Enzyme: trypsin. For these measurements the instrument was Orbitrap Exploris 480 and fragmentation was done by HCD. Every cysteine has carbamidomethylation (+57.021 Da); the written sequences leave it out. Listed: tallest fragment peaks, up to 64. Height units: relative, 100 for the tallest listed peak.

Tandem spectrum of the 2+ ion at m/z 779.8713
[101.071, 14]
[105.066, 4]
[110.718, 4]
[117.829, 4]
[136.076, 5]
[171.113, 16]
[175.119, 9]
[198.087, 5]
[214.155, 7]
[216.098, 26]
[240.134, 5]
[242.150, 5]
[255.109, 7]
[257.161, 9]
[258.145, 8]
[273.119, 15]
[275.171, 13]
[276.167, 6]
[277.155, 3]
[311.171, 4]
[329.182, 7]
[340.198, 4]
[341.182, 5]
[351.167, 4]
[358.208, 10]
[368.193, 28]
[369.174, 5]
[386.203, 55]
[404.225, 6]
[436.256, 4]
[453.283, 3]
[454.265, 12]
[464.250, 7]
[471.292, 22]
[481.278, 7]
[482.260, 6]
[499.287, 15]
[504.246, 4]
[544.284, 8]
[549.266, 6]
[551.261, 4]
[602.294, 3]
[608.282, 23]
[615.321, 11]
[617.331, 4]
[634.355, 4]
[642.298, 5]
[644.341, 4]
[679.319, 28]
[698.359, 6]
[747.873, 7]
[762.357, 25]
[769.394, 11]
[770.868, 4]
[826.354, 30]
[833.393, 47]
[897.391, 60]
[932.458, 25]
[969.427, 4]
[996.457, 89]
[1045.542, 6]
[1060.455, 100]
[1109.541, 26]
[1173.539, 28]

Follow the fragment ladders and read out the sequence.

Charge 2+ and m/z 779.8713 put the neutral mass of the precursor at 1557.728 Da.

y fragments, read from the C-terminus, starting with one water and one proton (19.018):
y1 175.119: +156.101 = R
y2 276.167: +101.048 = T
y3 404.225: +128.058 = Q
y4 551.261: +147.036 = M(+15.99)
y5 608.282: +57.021 = G
y6 679.319: +71.037 = A
y7 826.354: +147.035 = M(+15.99)
y8 897.391: +71.037 = A
y9 1060.455: +163.064 = Y
y10 1173.539: +113.084 = L/I
From the end of the y ladder to the whole peptide (MH+): 385.20 = residues not identified by this step

b ions, from the N-terminus, starting at a proton (1.007):
b2 171.113: +170.106 = maybe A + V, or G + L/I; order not shown
b3 258.145: +87.032 = S
b4 386.203: +128.058 = Q
b5 499.287: +113.084 = L/I

These steps get as far as <gap 170.106>SQLYAM[Oxidation]AGM[Oxidation]QTR, leaving the gaps open. L is written for L/I.

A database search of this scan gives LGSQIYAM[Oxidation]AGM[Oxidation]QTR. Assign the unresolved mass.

The gap of 170.106 is LG, calculated 170.106.
Whole peptide: calculated 1557.728 Da, measured 1557.728.

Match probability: 0.99
Annotation: 175.119 -> y1+ | 276.167 -> y2+ | 404.225 -> y3+ | 551.261 -> y4+ | 608.282 -> y5+ | 679.319 -> y6+ | 826.354 -> y7+ | 897.391 -> y8+ | 1060.455 -> y9+ | 1173.539 -> y10+ | 171.113 -> b2+ | 258.145 -> b3+ | 386.203 -> b4+ | 499.287 -> b5+ | 544.284 -> y5-CH4SO+ | 615.321 -> y6-CH4SO+ | 762.357 -> y7-CH4SO+ | 833.393 -> y8-CH4SO+ | 996.457 -> y9-CH4SO+ | 1109.541 -> y10-CH4SO+ | 642.298 -> y11-H2O++ | 240.134 -> b3-H2O+ | 368.193 -> b4-H2O+ | 369.174 -> b4-NH3+ | 481.278 -> b5-H2O+ | 482.260 -> b5-NH3+ | 644.341 -> b6-H2O+ | 358.208 -> a4+ | 471.292 -> a5+ | 747.873 -> parent-CH4SO++ | 770.868 -> parent-H2O++ | 198.087 -> internal SQ-H2O | 214.155 -> internal QI-CO | 216.098 -> internal SQ | 242.150 -> internal QI | 255.109 -> internal GSQ-H2O | 273.119 -> internal GSQ | 277.155 -> internal IY | 311.171 -> internal SQI-H2O | 329.182 -> internal SQI | 101.071 -> imm Q | 136.076 -> imm Y